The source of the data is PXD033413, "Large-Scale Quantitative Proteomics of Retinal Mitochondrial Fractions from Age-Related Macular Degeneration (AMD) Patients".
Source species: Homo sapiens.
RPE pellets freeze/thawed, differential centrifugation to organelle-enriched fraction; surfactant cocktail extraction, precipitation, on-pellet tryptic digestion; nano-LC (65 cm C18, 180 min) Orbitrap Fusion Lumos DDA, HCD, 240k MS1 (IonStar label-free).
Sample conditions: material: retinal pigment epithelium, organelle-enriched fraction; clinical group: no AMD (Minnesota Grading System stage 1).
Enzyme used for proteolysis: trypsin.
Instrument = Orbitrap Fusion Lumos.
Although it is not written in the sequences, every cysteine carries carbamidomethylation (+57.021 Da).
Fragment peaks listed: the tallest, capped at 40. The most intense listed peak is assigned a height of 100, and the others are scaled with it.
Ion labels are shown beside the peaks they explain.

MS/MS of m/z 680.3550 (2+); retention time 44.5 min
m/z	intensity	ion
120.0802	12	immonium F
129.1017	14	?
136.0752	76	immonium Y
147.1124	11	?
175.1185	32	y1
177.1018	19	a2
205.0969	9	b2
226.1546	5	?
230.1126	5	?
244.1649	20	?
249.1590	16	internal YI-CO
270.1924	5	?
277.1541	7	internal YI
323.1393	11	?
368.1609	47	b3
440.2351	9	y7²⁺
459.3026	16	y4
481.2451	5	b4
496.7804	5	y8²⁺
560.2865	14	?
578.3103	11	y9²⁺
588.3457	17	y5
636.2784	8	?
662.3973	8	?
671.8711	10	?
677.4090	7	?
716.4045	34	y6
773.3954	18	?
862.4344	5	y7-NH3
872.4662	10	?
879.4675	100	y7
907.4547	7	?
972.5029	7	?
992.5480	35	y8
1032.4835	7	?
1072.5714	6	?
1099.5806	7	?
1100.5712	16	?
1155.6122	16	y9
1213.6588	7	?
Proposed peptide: GFYIYQEGVKR, probability 0.99
Modified residues: none
Monoisotopic mass: 1358.6983 Da
Precursor mass error: -2.1 ppm
Bond coverage: 7 of 10
Species: Homo sapiens
Order not shown by the fragments: G1-F2, G8-K10